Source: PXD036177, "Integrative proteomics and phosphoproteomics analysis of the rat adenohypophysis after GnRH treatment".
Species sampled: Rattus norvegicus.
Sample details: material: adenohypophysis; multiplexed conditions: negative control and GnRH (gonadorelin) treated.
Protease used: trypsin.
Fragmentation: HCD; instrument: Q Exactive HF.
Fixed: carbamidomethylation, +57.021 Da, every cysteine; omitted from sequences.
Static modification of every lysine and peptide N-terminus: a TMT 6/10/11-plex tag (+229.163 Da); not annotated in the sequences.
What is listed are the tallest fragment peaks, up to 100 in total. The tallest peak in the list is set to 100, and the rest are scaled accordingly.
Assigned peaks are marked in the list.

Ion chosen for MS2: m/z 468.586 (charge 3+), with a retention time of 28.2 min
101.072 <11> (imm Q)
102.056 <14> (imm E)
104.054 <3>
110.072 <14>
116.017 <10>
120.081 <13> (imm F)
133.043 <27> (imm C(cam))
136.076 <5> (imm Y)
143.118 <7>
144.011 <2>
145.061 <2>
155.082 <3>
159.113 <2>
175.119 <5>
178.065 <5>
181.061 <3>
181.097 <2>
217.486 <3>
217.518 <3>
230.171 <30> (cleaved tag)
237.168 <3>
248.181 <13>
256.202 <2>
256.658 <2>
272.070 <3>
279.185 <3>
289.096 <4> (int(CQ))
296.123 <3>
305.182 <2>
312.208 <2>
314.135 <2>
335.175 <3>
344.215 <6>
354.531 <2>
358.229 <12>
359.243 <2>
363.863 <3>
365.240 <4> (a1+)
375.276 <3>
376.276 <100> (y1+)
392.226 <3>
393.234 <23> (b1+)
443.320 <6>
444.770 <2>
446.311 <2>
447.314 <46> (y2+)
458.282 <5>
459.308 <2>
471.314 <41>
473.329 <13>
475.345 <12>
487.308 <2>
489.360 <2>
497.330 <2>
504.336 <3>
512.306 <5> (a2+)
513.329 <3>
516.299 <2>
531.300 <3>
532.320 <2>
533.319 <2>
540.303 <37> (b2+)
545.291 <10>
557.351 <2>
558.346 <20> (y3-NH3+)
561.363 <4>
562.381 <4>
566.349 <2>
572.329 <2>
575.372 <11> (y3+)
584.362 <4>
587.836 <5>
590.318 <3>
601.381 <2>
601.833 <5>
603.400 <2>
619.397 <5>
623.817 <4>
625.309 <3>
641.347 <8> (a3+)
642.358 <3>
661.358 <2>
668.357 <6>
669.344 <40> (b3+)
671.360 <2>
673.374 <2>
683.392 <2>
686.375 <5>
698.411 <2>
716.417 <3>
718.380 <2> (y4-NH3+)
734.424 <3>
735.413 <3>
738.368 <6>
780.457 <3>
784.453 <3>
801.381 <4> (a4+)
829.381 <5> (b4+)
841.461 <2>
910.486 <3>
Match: YFECQAK
Match probability: 99%
PTMs: only the fixed ones; Calculated mass: 1402.7321 Da; Intensity explained: 54%